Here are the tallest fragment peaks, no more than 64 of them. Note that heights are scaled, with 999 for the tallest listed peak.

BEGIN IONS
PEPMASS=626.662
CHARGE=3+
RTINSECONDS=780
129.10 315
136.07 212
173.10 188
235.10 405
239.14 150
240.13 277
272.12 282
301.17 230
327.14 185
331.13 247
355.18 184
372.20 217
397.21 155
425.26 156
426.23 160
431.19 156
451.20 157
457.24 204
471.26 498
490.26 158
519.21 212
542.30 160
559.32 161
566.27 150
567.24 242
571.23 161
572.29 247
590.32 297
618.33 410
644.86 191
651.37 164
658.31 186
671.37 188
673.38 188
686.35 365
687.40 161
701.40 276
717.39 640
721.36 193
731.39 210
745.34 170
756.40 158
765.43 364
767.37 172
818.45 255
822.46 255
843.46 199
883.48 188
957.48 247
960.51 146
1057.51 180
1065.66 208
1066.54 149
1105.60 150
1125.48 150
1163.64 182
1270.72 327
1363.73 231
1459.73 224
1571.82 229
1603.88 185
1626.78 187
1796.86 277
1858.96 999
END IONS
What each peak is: y2+ +TD = 235.10; b3+ +KGD = 301.17; b5+ +VA = 471.26; b6+ +F = 618.33; b7+ +V = 717.39; b9+ +KD = 960.51; b12++ +QTV = 644.86; b13++ +I = 701.40; b14++ +Q = 765.43; b15++ +N = 822.46; y3-H2O+ = 331.13; y10-H2O++ = 572.29; y13-NH3++ = 731.39; b12-H2O+ = 1270.72; b14-H2O++ = 756.40; GDV internal = 272.12; IQNT internal = 457.24
Interpretation: KGDVAFVKDQTVIQNTD
Reliability: almost certain
Calculated mass: 1876.9531 Da
Explained intensity: 34%
Source protein: Serotransferrin (TF, Q29443)
Protein positions: 553-569
Species: Bos taurus
Order not fixed by the main ion series: K1-D3, V4-A5, K8-D9, Q10-V12, T16-D17

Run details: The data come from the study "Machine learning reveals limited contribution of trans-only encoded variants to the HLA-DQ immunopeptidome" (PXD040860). Biological source: Homo sapiens. Conditions of this sample: run type: fraction series; strain: IHW09013; material: HLA-homozygous B lymphoblastoid cells; medium: RPMI with 15% fetal bovine serum and sodium pyruvate; extract: HLA-DQ-bound peptides (SPVL3 antibody affinity eluate); fraction: RP-HPLC fraction 19. Note that the peptides were measured with no protease digestion. Acquisition instrument: TripleTOF 5600.